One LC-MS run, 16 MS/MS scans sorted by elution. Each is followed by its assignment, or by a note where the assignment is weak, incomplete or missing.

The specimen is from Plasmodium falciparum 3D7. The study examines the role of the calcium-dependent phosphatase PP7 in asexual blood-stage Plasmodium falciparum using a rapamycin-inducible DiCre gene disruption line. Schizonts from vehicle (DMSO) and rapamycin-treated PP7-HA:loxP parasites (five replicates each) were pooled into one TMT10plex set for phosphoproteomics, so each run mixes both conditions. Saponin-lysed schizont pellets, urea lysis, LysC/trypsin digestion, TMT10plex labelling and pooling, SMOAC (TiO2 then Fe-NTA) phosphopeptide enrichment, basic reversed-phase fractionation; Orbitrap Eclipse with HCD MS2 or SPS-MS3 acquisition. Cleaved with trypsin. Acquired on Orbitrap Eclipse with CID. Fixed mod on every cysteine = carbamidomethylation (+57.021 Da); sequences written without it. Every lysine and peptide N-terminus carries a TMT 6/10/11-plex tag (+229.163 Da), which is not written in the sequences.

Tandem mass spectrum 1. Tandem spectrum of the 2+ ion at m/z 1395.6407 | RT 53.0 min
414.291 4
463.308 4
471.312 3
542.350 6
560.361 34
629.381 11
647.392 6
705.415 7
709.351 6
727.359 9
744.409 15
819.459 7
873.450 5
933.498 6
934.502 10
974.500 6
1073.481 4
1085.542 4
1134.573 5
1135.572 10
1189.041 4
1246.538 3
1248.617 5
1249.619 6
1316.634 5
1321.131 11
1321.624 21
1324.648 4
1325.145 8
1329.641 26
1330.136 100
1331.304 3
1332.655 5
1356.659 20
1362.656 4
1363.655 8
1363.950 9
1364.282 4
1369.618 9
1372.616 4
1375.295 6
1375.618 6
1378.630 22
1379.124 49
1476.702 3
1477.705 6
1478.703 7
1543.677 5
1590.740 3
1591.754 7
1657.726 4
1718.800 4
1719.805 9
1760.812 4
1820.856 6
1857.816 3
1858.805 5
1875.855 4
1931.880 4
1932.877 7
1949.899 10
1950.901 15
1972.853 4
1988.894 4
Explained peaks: 414.291 [b2], 463.308 [y2], 471.312 [b3], 542.350 [b4], 560.361 [y3], 629.381 [y4-H3PO4], 705.415 [b5], 709.351 [y4-H2O], 727.359 [y4], 744.409 [y5-H3PO4], 819.459 [b6], 873.450 [y6-H3PO4], 933.498 [b7], 974.500 [y7-H3PO4], 1134.573 [b9], 1248.617 [b10], 1249.619 [b10 M+1], 1362.656 [b11], 1476.702 [b12], 1477.705 [b12 M+1], 1478.703 [b12 M+2], 1590.740 [b13], 1718.800 [b14], 1931.880 [b16-NH3], 1932.877 [b16-NH3 M+1]
Peptide: AIGAYNNSNNNNNQTEDS[+79.9663]PSK - 99%
Molecular formula: C105[13C]8H179N32[15N]2O46P | Precursor mass error: +0.3 ppm | Precursor neutral mass: 2789.267 Da | Order not fixed by the main ion series: A1-I2, S8-N9, T15-D17, S20-K21

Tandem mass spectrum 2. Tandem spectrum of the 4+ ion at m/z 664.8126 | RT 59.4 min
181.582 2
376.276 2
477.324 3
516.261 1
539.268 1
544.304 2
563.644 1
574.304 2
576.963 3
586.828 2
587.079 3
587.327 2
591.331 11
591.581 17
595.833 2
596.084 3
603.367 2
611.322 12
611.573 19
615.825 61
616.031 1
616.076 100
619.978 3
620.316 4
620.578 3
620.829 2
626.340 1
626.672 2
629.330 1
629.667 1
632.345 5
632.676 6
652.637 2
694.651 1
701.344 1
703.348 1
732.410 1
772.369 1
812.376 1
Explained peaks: 376.276 [y1], 477.324 [y2], 516.261 [b8+++], 574.304 [b3], 603.367 [y4-H3PO4], 652.637 [b11+++], 701.344 [y4], 703.348 [b4], 732.410 [y5-H3PO4], 772.369 [b5-H3PO4], 812.376 [y5-H2O]
Peptide: TNEES[+79.9663]YKRS[+79.9663]IEGS[+79.9663]TK - 75% or TNEES[+79.9663]Y[+79.9663]KRSIEGS[+79.9663]TK - 5%
Same sequence; the site is what is uncertain.
Precursor neutral mass: 2655.221 Da

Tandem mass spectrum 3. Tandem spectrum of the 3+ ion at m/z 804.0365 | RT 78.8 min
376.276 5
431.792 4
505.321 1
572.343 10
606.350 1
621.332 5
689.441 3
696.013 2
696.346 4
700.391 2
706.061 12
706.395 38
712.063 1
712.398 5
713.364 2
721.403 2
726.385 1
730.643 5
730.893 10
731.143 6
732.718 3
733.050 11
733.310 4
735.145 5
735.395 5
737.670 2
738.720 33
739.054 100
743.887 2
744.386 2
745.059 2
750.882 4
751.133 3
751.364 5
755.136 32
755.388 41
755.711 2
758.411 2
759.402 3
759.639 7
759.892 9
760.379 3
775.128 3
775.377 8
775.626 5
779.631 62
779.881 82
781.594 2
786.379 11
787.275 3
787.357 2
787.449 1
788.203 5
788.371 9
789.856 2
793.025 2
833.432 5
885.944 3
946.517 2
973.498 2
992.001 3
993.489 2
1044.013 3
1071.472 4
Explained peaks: 376.276 [y1], 431.792 [y3++], 505.321 [y2], 572.343 [y6-H3PO4++], 621.332 [y6++], 721.403 [b4], 1071.472 [b7-H3PO4]
Peptide: NTLYS[+79.9663]S[+79.9663]NPS[+79.9663]DKEK - 35% or NT[+79.9663]LYS[+79.9663]SNPS[+79.9663]DKEK - 10%
Same sequence; the site is what is uncertain.
Precursor neutral mass: 2409.088 Da

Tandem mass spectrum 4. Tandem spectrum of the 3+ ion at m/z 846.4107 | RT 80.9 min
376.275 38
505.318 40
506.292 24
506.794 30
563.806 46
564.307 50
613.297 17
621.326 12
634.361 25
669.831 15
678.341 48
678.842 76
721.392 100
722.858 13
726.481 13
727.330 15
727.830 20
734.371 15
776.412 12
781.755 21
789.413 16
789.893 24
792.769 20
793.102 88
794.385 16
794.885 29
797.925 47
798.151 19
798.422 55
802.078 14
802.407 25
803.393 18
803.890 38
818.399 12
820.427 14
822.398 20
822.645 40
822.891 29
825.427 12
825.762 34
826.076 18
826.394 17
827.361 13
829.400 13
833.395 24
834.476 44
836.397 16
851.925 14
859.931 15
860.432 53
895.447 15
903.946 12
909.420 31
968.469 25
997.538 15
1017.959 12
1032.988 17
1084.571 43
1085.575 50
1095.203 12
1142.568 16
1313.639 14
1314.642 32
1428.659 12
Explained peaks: 376.275 [y1], 505.318 [y2], 506.292 [b7-H3PO4++], 506.794 [b7-H3PO4++ M+1], 563.806 [b8-H3PO4++], 564.307 [b8-H3PO4++ M+1], 634.361 [y3], 678.341 [b10-H3PO4++], 678.842 [b10-H3PO4++ M+1], 721.392 [y4], 726.481 [b4], 727.330 [b10++], 727.830 [b10++ M+1], 803.393 [b12-H3PO4++], 834.476 [y5], 859.931 [b13-H3PO4++], 997.538 [y6], 1084.571 [y7], 1085.575 [y7 M+1], 1313.639 [y9], 1428.659 [y10]
Peptide: RNIIS[+79.9663]TDDNDSYLSEEK - 55% or RNIIST[+79.9663]DDNDSYLSEEK - 45%
Same sequence; the site is what is uncertain.
Precursor neutral mass: 2536.210 Da

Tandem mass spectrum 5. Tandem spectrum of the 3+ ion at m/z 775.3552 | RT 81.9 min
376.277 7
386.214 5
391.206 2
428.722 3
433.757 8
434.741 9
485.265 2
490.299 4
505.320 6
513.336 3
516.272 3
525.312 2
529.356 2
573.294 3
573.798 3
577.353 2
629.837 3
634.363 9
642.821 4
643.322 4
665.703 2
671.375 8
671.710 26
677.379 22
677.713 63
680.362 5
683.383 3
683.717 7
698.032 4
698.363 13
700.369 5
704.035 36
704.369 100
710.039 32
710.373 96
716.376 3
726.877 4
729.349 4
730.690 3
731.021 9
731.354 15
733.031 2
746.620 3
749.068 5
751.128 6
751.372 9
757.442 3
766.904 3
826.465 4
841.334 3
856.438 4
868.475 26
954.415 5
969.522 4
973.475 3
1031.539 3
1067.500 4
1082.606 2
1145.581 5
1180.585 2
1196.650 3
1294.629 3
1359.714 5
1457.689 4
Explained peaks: 376.277 [y1], 433.757 [y5++], 490.299 [y6++], 529.356 [b3], 573.798 [y7++], 757.442 [b5], 826.465 [b6-H3PO4], 841.334 [y11++]
Peptide: SVINNS[+79.9663]SS[+79.9663]S[+79.9663]INYGRK - 40% or SVINNS[+79.9663]S[+79.9663]SS[+79.9663]INYGRK - 30% or SVINNSS[+79.9663]S[+79.9663]S[+79.9663]INYGRK - 15%
Same sequence; the site is what is uncertain.
Precursor neutral mass: 2323.044 Da

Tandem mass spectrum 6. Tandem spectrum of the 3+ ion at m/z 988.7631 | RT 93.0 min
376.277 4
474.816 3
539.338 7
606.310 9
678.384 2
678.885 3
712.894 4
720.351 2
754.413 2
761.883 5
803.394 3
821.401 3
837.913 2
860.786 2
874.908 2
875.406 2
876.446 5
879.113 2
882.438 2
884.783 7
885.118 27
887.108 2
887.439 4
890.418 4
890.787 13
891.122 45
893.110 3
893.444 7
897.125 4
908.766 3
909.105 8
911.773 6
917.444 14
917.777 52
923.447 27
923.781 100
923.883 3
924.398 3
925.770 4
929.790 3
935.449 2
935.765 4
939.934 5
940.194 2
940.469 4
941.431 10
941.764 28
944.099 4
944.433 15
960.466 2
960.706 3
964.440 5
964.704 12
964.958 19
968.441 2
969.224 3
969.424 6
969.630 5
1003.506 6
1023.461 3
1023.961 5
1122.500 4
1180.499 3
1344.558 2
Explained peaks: 376.277 [y1], 474.816 [y4++], 539.338 [y5++], 606.310 [b3], 678.384 [y7++], 678.885 [y7++ M+1], 712.894 [y8-H3PO4++], 720.351 [b4], 761.883 [y8++], 803.394 [b5-H2O], 821.401 [b5], 890.418 [b6-H3PO4], 1003.506 [b7-H3PO4], 1023.461 [y12-H3PO4++], 1023.961 [y12-H3PO4++ M+1], 1344.558 [b9-H3PO4]
Peptide: NFDNTS[+79.9663]ICT[+79.9663]S[+79.9663]YDETNKK - 85%
Molecular formula: C108[13C]12H192N26[15N]3O49P3S | Precursor mass error: +0.1 ppm | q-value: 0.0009 | Precursor neutral mass: 2963.267 Da | Order not fixed by the main ion series: N1-D3, S6-T9, Y11-D12, T14-K16

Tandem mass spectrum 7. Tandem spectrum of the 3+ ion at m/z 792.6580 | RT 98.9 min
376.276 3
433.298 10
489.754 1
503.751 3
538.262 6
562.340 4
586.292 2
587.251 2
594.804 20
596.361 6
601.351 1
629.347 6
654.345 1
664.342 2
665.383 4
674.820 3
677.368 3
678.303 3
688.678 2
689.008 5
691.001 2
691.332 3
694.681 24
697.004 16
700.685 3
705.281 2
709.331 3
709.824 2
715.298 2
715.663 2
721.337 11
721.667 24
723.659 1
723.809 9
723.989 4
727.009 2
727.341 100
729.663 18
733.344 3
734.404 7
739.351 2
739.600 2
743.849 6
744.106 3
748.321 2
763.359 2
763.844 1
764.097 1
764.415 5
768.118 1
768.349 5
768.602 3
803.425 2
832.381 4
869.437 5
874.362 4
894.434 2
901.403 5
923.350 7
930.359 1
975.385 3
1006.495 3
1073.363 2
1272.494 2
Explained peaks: 376.276 [y1], 433.298 [y2], 503.751 [b6++], 538.262 [b7-H3PO4++], 587.251 [b7++], 594.804 [b8-H3PO4++], 596.361 [y3], 654.345 [b3], 665.383 [y4-H3PO4], 674.820 [b9-H3PO4++], 705.281 [y9-H3PO4++], 715.298 [b9-NH3++], 723.809 [b9++], 763.359 [y4], 832.381 [y5-H3PO4], 869.437 [b5], 923.350 [b12-H3PO4++], 930.359 [y5], 1006.495 [b6], 1073.363 [y6-NH3], 1272.494 [y8-H3PO4]
Peptide: YFNTNHS[+79.9663]ICS[+79.9663]S[+79.9663]YGK - 99%
Molecular formula: C89[13C]8H147N22[15N]2O37P3S | Precursor mass error: +0.8 ppm | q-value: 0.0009 | Precursor neutral mass: 2374.952 Da | Order not fixed by the main ion series: Y1-N3, T4-N5, I8-C9

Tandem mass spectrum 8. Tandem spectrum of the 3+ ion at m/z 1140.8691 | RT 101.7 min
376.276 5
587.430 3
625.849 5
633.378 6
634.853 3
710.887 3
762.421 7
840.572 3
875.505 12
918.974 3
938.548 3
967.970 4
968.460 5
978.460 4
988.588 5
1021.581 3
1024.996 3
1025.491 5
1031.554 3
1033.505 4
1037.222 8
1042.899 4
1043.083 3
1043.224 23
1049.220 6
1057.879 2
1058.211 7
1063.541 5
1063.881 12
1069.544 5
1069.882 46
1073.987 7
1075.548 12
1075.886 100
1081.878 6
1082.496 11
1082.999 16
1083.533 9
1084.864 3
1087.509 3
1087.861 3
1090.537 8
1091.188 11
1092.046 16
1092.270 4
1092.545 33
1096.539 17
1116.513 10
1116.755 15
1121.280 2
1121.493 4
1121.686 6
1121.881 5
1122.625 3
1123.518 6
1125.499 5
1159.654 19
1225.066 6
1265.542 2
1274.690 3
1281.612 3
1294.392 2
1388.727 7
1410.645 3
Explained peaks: 376.276 [y1], 587.430 [b1], 625.849 [b7-H3PO4++], 633.378 [y3], 762.421 [y4], 840.572 [b4-H3PO4], 875.505 [y5], 938.548 [b4], 988.588 [y6], 1021.581 [b5-H3PO4], 1082.496 [b15-H3PO4++], 1082.999 [b15-H3PO4++ M+1], 1122.625 [b6-H3PO4], 1159.654 [y8], 1274.690 [y9], 1388.727 [y10]
Peptide: KAS[+79.9663]LT[+79.9663]TQSTS[+79.9663]NNTNDGNILEEQK - 20% or KAS[+79.9663]LT[+79.9663]TQS[+79.9663]TSNNTNDGNILEEQK - 15% or KAS[+79.9663]LTT[+79.9663]QSTS[+79.9663]NNTNDGNILEEQK - 10% or KAS[+79.9663]LT[+79.9663]TQSTSNNT[+79.9663]NDGNILEEQK - 10%
Same sequence; the site is what is uncertain.
Precursor neutral mass: 3419.585 Da

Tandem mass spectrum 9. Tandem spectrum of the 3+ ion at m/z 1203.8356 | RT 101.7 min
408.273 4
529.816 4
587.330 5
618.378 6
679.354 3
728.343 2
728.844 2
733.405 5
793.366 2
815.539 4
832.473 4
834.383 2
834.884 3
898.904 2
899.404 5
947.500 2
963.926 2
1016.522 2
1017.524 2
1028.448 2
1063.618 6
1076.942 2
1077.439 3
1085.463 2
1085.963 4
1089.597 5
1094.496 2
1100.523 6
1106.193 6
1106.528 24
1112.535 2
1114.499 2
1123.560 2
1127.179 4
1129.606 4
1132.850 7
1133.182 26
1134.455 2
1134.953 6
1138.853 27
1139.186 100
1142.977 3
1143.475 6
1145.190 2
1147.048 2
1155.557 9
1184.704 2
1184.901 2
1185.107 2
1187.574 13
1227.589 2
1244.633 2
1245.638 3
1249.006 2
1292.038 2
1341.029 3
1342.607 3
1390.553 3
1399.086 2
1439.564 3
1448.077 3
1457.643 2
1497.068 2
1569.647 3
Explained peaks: 408.273 [b3++], 529.816 [b5++], 587.330 [b6++], 618.378 [y3], 679.354 [b8-H3PO4++], 728.343 [b8++], 728.844 [b8++ M+1], 733.405 [y4], 815.539 [b3], 832.473 [y5], 834.383 [b10-H3PO4++], 834.884 [b10-H3PO4++ M+1], 898.904 [b11-H3PO4++], 899.404 [b11-H3PO4++ M+1], 947.500 [y6], 1016.522 [y7-H3PO4], 1017.524 [y7-H3PO4 M+1], 1076.942 [b13++], 1077.439 [b13++ M+1], 1085.463 [b14-H3PO4++], 1085.963 [b14-H3PO4++ M+1], 1114.499 [y7], 1129.606 [y8-H3PO4], 1134.455 [b14++], 1134.953 [b14++ M+1], 1142.977 [b15-H3PO4++], 1143.475 [b15-H3PO4++ M+1], 1227.589 [y8], 1244.633 [y9-H3PO4], 1245.638 [y9-H3PO4 M+1], 1342.607 [y9], 1457.643 [y10], 1569.647 [y11-NH3]
Peptide: KIDQDDS[+79.9663]DET[+79.9663]EEEDDLS[+79.9663]DVDQNK - 95%
Molecular formula: C129[13C]12H227N31[15N]3O69P3 | Precursor mass error: +0.7 ppm | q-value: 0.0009 | Precursor neutral mass: 3608.485 Da | Order not fixed by the main ion series: K1-D3, Q4-D5, S7-D8, E9-E13, Q21-K23

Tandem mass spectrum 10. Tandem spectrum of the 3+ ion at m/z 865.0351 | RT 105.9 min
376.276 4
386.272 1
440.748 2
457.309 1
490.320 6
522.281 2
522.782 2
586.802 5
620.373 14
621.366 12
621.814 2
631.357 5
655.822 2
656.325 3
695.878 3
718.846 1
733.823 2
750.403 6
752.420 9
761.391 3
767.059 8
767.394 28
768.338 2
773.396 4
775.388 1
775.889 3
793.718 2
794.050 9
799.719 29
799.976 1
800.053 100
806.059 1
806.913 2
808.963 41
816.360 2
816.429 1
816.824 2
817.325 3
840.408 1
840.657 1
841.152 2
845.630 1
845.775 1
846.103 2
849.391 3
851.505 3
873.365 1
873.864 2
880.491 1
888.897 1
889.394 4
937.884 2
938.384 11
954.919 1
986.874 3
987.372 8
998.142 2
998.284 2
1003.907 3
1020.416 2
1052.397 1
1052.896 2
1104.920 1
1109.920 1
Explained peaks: 376.276 [y1], 386.272 [b1], 440.748 [b5++], 457.309 [b2], 490.320 [y2], 522.281 [b6++], 522.782 [b6++ M+1], 586.802 [b7++], 620.373 [b3], 621.366 [y3], 750.403 [y4], 816.824 [b11-H3PO4++], 817.325 [b11-H3PO4++ M+1], 873.365 [b12-H3PO4++], 873.864 [b12-H3PO4++ M+1], 880.491 [b5], 937.884 [b13-H3PO4++], 938.384 [y13-H3PO4++], 986.874 [b13++], 987.372 [y13++], 1052.397 [b14++], 1052.896 [b14++ M+1]
Peptide: RAYPYYES[+79.9663]S[+79.9663]GS[+79.9663]LEMNK - 95%
Molecular formula: C99[13C]8H166N23[15N]2O41P3S | Precursor mass error: +0.7 ppm | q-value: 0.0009 | Precursor neutral mass: 2592.083 Da | Order not fixed by the main ion series: P4-Y5, S8-L12

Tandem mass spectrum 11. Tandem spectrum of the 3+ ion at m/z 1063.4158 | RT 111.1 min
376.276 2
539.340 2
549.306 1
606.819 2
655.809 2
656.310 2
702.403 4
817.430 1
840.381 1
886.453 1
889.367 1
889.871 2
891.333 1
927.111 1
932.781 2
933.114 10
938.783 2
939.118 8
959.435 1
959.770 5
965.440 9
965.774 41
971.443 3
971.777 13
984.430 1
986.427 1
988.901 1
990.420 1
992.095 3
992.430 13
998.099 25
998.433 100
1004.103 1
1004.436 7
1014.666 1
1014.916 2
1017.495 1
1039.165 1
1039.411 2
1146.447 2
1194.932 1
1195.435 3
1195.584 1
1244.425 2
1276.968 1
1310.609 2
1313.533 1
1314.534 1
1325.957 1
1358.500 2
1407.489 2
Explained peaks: 376.276 [y1], 539.340 [y2], 549.306 [b5-H3PO4++], 606.819 [b6-H3PO4++], 655.809 [b6++], 656.310 [b6++ M+1], 702.403 [y3], 817.430 [y4], 840.381 [b9-H3PO4++], 886.453 [y5-H3PO4], 889.367 [b9++], 889.871 [b9++ M+1], 984.430 [y5], 1017.495 [y6-H3PO4], 1194.932 [b14-H3PO4++], 1195.435 [b14-H3PO4++ M+1], 1195.584 [b5], 1310.609 [b6], 1313.533 [y8-H3PO4], 1314.534 [y8-H3PO4 M+1]
Peptide: KYYS[+79.9663]DDS[+79.9663]YHS[+79.9663]EMS[+79.9663]DYYK - 80% or KYYS[+79.9663]DDSY[+79.9663]HS[+79.9663]EMS[+79.9663]DYYK - 5%
Same sequence; the site is what is uncertain.
Precursor neutral mass: 3187.226 Da

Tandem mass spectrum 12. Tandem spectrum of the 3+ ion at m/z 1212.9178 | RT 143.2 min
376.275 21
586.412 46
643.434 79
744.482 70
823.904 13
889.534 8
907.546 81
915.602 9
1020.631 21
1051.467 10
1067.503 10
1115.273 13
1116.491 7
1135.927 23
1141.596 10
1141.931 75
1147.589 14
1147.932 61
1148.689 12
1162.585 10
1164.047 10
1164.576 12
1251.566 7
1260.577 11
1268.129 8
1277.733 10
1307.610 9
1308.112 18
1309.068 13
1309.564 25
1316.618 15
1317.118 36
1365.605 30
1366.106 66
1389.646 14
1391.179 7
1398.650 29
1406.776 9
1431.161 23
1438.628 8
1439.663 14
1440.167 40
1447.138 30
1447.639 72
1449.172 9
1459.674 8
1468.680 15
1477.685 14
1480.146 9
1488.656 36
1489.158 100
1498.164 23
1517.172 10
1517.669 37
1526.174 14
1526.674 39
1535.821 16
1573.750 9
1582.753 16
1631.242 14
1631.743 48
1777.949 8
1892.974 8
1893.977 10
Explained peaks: 376.275 [y1], 586.412 [y3], 643.434 [y4], 744.482 [y5], 823.904 [b10-H3PO4++], 889.534 [y6-H2O], 907.546 [y6], 915.602 [b4], 1020.631 [y7], 1051.467 [b13++], 1148.689 [y8], 1277.733 [y9], 1309.068 [b17++], 1309.564 [b17++ M+1], 1316.618 [b18-H3PO4++], 1317.118 [b18-H3PO4++ M+1], 1365.605 [b18++], 1366.106 [b18++ M+1], 1406.776 [y10], 1438.628 [b19-NH3++], 1447.138 [b19++], 1447.639 [b19++ M+1], 1488.656 [b20-H2O++], 1489.158 [b20-NH3++], 1517.172 [b21-H2O++], 1517.669 [b21-NH3++], 1526.174 [b21++], 1526.674 [b21++ M+1], 1535.821 [y11], 1631.242 [b23++], 1631.743 [b23++ M+1], 1777.949 [y13], 1892.974 [y14], 1893.977 [y14 M+1]
Peptide: SQKIS[+79.9663]NS[+79.9663]S[+79.9663]TIDEIEEEQLYTGPLK - 30% or SQKIS[+79.9663]NSS[+79.9663]T[+79.9663]IDEIEEEQLYTGPLK - 15% or SQKIS[+79.9663]NS[+79.9663]ST[+79.9663]IDEIEEEQLYTGPLK - 15% or SQKISNS[+79.9663]S[+79.9663]T[+79.9663]IDEIEEEQLYTGPLK - 10%
Same sequence; the site is what is uncertain.
Precursor neutral mass: 3635.732 Da

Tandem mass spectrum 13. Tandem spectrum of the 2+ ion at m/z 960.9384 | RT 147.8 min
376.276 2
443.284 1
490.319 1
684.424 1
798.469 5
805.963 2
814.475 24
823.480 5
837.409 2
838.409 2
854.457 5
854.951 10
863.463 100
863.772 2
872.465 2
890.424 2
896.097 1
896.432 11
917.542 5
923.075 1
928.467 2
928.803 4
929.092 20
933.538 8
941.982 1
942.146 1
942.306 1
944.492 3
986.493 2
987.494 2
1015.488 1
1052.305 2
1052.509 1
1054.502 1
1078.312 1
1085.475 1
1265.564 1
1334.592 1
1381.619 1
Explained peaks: 376.276 [y1], 443.284 [b2], 490.319 [y2], 837.409 [b5], 838.409 [b5 M+1], 986.493 [y6-H3PO4]
Peptide: NVS[+79.9663]NIS[+79.9663]FLS[+79.9663]NK - 65%
Precursor neutral mass: 1919.862 Da

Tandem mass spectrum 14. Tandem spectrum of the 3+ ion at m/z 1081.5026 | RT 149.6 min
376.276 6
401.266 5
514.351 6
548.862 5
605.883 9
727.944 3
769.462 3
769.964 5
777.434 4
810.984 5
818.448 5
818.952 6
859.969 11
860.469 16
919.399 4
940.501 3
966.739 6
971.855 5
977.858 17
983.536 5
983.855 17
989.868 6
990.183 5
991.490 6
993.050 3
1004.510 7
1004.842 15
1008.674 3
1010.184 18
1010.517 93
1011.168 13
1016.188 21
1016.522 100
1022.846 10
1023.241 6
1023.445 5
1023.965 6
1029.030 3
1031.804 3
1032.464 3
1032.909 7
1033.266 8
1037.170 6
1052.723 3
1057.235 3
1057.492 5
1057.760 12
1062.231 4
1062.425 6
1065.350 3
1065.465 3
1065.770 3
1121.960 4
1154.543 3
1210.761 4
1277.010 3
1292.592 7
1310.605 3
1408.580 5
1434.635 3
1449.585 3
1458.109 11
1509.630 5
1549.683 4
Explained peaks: 376.276 [y1], 401.266 [b3++], 514.351 [b5++], 548.862 [b6-H3PO4++], 605.883 [b7-H3PO4++], 727.944 [b9-H3PO4++], 818.448 [b10-H3PO4++], 818.952 [b10-H3PO4++ M+1], 991.490 [y6], 1154.543 [y7], 1210.761 [b7-H3PO4], 1310.605 [y9-H3PO4], 1408.580 [y9], 1509.630 [y10]
Peptide: VKDILS[+79.9663]NPFT[+79.9663]TSS[+79.9663]YNEENEK - 50% or VKDILS[+79.9663]NPFT[+79.9663]TS[+79.9663]SYNEENEK - 30%
Same sequence; the site is what is uncertain.
Precursor neutral mass: 3241.486 Da

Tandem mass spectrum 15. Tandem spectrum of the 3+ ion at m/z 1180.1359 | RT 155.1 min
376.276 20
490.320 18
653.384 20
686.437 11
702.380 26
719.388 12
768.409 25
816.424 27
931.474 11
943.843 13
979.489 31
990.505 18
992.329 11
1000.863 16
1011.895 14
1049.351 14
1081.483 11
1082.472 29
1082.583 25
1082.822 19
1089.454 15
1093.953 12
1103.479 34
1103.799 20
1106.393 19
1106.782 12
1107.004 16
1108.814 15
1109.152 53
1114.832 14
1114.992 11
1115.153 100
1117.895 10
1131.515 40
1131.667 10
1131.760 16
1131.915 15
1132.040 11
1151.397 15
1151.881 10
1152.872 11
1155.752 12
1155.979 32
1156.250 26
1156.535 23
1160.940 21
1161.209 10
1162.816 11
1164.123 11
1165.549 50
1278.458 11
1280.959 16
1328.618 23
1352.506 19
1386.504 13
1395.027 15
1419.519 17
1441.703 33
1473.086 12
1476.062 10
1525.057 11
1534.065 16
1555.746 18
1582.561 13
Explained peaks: 376.276 [y1], 490.320 [y2], 653.384 [y3], 702.380 [b4], 768.409 [y4], 816.424 [b5], 931.474 [y5], 979.489 [b6], 992.329 [y13++], 1049.351 [y14++], 1165.549 [b8], 1328.618 [b9], 1352.506 [y8], 1441.703 [b10], 1555.746 [b11]
Peptide: MNNINYGEYLNS[+79.9663]DDAYS[+79.9663]SS[+79.9663]YDYNK - 25% or MNNINYGEYLNS[+79.9663]DDAYSS[+79.9663]S[+79.9663]YDYNK - 20% or MNNINYGEYLNS[+79.9663]DDAYS[+79.9663]S[+79.9663]SYDYNK - 15% or MNNINYGEYLNSDDAY[+79.9663]S[+79.9663]SS[+79.9663]YDYNK - 10%
Same sequence; the site is what is uncertain.
Precursor neutral mass: 3537.386 Da

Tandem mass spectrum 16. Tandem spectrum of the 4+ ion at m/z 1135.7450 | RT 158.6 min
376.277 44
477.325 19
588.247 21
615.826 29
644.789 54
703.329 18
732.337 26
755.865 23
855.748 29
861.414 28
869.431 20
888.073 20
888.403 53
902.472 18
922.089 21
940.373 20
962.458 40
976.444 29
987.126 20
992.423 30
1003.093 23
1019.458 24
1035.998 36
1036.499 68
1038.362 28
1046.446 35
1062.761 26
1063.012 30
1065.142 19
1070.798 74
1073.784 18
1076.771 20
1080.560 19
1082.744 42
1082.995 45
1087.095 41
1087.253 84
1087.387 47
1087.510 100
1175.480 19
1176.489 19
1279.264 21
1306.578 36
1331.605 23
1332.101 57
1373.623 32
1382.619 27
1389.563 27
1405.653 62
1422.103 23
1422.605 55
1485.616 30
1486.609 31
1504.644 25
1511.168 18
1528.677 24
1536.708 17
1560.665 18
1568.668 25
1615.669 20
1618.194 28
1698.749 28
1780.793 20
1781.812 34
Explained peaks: 376.277 [y1], 615.826 [y8++], 732.337 [b5], 755.865 [y10++], 869.431 [y12++], 888.073 [y20+++], 888.403 [y20+++ M+1], 962.458 [y14++], 992.423 [b7], 1035.998 [y15++], 1036.499 [y15++ M+1], 1175.480 [b9-H2O], 1176.489 [b9-H2O M+1], 1306.578 [b10], 1331.605 [y20++], 1332.101 [y20++ M+1], 1405.653 [b11], 1422.103 [y21++], 1422.605 [y21++ M+1], 1780.793 [b14-H3PO4], 1781.812 [b14-H3PO4 M+1]
Peptide: ENSGDMENSLVEYT[+79.9663]PNNS[+79.9663]VFGEVQS[+79.9663]IHNDFNNIK - 70% or ENSGDMENS[+79.9663]LVEYTPNNS[+79.9663]VFGEVQS[+79.9663]IHNDFNNIK - 15%
Same sequence; the site is what is uncertain.
Precursor neutral mass: 4538.951 Da